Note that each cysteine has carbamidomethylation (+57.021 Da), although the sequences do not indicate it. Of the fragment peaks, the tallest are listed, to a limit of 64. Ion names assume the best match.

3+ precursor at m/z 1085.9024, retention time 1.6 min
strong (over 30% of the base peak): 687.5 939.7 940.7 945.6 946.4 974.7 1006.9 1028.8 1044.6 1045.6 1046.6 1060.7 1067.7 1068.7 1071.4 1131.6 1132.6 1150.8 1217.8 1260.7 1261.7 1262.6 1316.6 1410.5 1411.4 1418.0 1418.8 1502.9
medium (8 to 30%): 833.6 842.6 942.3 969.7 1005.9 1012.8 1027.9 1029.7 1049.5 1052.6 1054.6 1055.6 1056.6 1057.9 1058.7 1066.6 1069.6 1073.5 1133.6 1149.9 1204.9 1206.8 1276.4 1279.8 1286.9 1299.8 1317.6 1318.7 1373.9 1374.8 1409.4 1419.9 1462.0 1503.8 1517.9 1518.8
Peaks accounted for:
y(6)	687.5
b(17)++	942.3
y(27)+++	1012.8
y(9)	1044.6
y(9) isotope	1045.6
b(9)	1071.4
y(10)	1131.6
y(10) isotope	1132.6
y(22)++	1206.8
y(11)	1260.7
y(11) isotope	1261.7
y(12)	1373.9
y(12) isotope	1374.8
y(26)++	1462.0
y(13)	1502.9
y(13) isotope	1503.8
Plausible peptides:
  GYLSP[+15.9949]YFINKPETGAVELESPFILLADKK, 65%

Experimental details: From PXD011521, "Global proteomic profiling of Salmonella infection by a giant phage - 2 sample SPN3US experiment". Proteolysis: trypsin. For these measurements the instrument was LTQ Orbitrap Velos. Fragment m/z values are accurate only to about 0.5.